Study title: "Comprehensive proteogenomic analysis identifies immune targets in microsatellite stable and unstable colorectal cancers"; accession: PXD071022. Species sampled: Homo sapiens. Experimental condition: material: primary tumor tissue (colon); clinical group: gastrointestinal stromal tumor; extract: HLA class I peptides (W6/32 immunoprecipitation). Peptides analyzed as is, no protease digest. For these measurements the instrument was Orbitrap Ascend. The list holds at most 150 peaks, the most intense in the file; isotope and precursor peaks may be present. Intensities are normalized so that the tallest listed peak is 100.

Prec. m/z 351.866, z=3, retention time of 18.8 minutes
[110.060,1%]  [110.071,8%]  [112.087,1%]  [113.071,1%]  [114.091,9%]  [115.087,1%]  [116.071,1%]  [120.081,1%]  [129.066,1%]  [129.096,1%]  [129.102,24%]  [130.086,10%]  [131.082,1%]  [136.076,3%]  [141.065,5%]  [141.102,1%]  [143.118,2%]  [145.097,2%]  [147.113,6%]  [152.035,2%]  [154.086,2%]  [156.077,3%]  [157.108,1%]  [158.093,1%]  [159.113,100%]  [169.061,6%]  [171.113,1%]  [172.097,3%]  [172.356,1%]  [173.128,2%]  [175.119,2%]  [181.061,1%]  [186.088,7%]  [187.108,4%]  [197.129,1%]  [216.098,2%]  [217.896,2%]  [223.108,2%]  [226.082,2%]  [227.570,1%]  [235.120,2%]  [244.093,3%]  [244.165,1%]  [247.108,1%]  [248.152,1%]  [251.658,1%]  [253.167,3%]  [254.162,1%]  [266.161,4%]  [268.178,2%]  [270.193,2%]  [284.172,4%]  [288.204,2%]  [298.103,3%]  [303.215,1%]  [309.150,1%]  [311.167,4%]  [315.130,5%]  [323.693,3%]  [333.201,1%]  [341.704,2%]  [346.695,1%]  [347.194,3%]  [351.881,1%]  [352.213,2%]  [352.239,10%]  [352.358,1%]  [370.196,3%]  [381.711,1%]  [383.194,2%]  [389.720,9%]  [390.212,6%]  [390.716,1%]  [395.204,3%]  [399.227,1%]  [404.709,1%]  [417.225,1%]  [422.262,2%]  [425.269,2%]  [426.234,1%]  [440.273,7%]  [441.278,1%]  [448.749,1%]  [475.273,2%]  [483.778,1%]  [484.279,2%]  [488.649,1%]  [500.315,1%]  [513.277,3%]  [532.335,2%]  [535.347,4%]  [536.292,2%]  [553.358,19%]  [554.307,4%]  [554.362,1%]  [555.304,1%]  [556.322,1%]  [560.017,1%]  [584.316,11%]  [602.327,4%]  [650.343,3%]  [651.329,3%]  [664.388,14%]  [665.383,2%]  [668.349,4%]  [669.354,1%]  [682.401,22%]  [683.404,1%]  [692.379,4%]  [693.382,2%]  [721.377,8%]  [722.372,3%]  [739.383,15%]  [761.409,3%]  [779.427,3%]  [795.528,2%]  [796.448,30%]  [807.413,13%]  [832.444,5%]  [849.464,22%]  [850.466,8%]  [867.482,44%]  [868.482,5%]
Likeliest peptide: SVANELRHK
ID confidence: 0.99
Mods: none | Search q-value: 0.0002 | Taxon: Homo sapiens | Precursor neutral mass: 1052.576 Da | Order not shown by the fragments: none
Fragment ions: Imm-H at 110.071, Imm-R-NH3 at 112.087, y1-H2O at 129.102, y1-NH3 at 130.086, internal VA-CO at 143.118, y1 at 147.113, internal AN-CO at 158.093, a2 at 159.113, internal VA at 171.113, internal AN at 186.088, b2 at 187.108, internal NE-CO at 216.098, internal NE-H2O at 226.082, internal NE at 244.093, y2-H2O at 266.161, internal LR at 270.193, y2 at 284.172, internal ANE at 315.130, y5++ at 341.704, y6-H2O++ at 389.720, y6-NH3++ at 390.212, y6-NH3++ isotope at 390.716, y3-H2O at 422.262, y3 at 440.273, y3 isotope at 441.278, y8++ at 483.778, internal NELR at 513.277, y4-H2O at 535.347, internal ELRH at 536.292, y4 at 553.358, y4 isotope at 554.362, y5-H2O at 664.388, y5 at 682.401, y5 isotope at 683.404, y6 at 796.448, y7-H2O at 849.464, y7-H2O isotope at 850.466, y7 at 867.482, y7 isotope at 868.482